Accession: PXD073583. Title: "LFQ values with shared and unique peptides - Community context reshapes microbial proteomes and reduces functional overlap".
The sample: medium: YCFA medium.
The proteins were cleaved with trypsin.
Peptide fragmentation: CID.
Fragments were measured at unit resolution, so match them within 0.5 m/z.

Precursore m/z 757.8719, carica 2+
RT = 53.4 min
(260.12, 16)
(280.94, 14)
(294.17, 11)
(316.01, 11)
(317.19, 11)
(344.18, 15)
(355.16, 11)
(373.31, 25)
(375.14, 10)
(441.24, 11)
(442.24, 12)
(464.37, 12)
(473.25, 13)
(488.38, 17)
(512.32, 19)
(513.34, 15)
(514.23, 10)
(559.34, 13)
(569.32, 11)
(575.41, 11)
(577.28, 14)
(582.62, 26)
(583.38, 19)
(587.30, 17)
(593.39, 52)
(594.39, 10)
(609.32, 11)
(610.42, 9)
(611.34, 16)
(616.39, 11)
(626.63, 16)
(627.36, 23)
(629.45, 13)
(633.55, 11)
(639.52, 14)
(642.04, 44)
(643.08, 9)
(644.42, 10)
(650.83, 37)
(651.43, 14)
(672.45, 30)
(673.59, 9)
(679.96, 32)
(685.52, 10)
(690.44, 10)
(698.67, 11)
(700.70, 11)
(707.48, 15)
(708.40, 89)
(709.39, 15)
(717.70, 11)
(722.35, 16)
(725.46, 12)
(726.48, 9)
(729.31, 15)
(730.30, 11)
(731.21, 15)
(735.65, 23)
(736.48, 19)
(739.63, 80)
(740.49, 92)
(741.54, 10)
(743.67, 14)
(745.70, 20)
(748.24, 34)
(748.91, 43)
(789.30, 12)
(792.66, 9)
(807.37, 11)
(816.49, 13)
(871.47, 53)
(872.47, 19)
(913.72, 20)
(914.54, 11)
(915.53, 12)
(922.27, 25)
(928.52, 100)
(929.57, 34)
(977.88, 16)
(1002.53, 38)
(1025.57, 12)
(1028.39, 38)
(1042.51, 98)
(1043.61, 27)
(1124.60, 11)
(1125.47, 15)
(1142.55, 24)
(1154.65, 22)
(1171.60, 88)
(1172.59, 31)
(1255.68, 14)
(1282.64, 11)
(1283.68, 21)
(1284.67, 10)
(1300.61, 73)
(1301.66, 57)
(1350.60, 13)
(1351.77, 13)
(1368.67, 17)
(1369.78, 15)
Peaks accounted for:
928.52,y8
1042.51,y9
708.40,y6
1171.60,y10
1300.61,y11
1301.66,y11 13C
871.47,y7
593.39,y5
748.91,parent-H2O²⁺
650.83,y11²⁺
929.57,y8 13C
1172.59,y10 13C
1043.61,y9 13C
373.31,y3
1142.55,b10
872.47,y7 13C
1368.67,b12
587.30,b5
260.12,y2
1125.47,b10-NH3
709.39,y6 13C
344.18,b3
707.48,y12²⁺
1369.78,b12 13C
1350.60,b12-H2O
473.25,b4
559.34,a5
1282.64,y11-H2O
569.32,b5-H2O
575.41,y5-H2O
807.37,b7
594.39,y5 13C
690.44,y6-H2O
Best candidate: TLEENGYDGYLLK
Reliability: high
Elemental formula: C68H103N15O24
Bond coverage: 11 of 12
Taxon: Butyrivibrio fibrisolvens
Neutral mass: 1513.729 Da
Residues the ladder does not order: G9-Y10